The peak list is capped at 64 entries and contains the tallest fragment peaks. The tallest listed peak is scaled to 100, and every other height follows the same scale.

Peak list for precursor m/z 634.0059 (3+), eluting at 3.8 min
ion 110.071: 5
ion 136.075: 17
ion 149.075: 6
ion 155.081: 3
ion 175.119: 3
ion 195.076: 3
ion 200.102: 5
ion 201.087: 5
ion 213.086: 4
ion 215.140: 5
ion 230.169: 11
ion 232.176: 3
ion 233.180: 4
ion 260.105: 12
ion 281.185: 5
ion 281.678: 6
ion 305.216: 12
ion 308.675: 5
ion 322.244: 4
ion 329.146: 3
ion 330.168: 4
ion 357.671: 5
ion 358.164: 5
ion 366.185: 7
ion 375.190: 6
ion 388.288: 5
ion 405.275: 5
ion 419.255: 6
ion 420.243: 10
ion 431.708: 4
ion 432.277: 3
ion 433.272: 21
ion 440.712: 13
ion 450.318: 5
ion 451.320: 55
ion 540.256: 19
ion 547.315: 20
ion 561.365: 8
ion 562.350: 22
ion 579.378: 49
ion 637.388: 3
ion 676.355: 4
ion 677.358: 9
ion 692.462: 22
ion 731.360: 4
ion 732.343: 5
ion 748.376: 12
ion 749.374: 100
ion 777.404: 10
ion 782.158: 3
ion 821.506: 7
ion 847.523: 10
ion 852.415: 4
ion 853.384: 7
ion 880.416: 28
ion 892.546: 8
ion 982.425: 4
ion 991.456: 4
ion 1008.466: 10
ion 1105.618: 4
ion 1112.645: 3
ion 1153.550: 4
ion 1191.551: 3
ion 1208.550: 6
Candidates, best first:
1. (+304.21)-QNSDMQAELQK(+304.21) (prob. 0.99)
Monoisotopic mass: 1899.0017 Da
Error: -3.1 ppm
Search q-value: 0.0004
Protein match: Calcium-binding and coiled-coil domain-containing protein 2 (CALCOCO2, Q13137)
Position in protein: 169-179
Taxon: Homo sapiens
Order taken from the database: S3-D4
Matched peaks:
mz,ion
451.320,y1
579.378,y2
692.462,y3
821.506,y4
892.546,y5
677.358,y9 2+
433.272,b1
547.315,b2
749.374,b4
880.416,b5
1008.466,b6
1208.550,b8
561.365,y2-H2O
562.350,y2-NH3
281.678,y2-NH3 2+
731.360,b4-H2O
732.343,b4-NH3
991.456,b6-NH3
405.275,a1
852.415,a5
200.102,internal-QA
201.087,internal-AE
260.105,internal-MQ
329.146,internal-QAE
305.216,whole tag

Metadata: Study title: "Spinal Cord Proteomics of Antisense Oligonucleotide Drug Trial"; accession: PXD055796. Organism: Homo sapiens. Conditions of this sample: run type: fraction series; material: spinal cord tissue; extract: high-pH reversed-phase peptide fraction; fraction: 62. Proteolysis: trypsin. Tandem mass spectra were obtained on Orbitrap Astral by means of HCD fragmentation.